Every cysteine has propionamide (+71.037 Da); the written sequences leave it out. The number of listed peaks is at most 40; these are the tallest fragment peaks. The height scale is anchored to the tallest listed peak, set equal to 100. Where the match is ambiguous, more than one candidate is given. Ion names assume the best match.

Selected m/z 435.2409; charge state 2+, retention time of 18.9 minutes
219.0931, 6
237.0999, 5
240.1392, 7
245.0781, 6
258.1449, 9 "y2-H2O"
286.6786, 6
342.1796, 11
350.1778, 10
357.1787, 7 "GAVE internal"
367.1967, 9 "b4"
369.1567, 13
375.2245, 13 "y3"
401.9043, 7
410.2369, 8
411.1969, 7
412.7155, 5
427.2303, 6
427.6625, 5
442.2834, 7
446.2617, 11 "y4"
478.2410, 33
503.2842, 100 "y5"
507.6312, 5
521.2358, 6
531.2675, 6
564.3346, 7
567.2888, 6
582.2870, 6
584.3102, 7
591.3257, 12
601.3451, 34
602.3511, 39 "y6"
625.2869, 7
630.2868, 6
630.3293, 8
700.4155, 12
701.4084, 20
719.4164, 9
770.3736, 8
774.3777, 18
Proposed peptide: (pyro)-EGVVGAVEK
Posterior probability: 0.70
Also possible: something unlisted (0.30)
Measured neutral mass: 868.467 Da

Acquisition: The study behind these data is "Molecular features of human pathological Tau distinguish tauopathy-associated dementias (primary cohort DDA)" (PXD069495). The origin of the sample is Homo sapiens. Recorded for this sample: material: cerebral cortex; clinical group: chronic traumatic encephalopathy; extract: sarkosyl-insoluble fraction. Protease used: trypsin. Mass spectrometer used: timsTOF Pro.